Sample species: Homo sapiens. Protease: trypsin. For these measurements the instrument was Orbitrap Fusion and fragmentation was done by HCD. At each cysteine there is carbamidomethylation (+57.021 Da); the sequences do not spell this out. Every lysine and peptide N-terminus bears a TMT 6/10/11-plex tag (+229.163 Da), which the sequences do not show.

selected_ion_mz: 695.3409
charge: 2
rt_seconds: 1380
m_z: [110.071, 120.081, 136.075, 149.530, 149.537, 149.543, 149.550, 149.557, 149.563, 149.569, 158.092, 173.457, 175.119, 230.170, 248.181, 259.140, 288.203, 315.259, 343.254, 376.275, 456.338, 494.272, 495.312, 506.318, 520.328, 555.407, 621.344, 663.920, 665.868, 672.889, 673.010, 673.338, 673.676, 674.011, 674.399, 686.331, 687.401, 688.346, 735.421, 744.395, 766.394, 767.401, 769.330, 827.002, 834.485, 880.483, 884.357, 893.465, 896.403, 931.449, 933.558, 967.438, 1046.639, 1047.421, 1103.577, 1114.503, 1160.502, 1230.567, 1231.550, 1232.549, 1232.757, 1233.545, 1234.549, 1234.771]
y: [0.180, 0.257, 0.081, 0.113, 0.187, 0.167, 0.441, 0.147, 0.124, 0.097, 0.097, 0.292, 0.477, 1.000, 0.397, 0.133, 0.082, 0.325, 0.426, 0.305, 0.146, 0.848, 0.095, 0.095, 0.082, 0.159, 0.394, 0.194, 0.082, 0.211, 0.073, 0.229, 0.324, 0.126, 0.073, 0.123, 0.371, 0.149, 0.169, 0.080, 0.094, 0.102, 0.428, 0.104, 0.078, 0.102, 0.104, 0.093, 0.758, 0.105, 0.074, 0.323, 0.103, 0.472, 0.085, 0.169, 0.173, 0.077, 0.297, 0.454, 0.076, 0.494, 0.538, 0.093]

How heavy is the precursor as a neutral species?
By the relation M = (m/z − 1.00728) × 2, M is 1388.667 Da.

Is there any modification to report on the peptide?
No reportable modification.

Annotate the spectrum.
120.081 imm F, 136.075 imm Y, 158.092 y1-NH3, 175.119 y1, 230.170 cleaved tag, 259.140 y2-NH3, 315.259 a1, 343.254 b1, 494.272 y4, 506.318 b2, 621.344 b3, 686.331 precursor-H2O(2+), 769.330 y6, 884.357 y7, 896.403 b5, 967.438 b6, 1047.421 y8, 1114.503 b7

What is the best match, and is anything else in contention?
IYDCDAFTR [secure, 99%]

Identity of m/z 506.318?
The ion b2 accounts for m/z 506.318: the first 2 residues (IY), charge 1+.

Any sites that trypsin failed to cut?
There are none.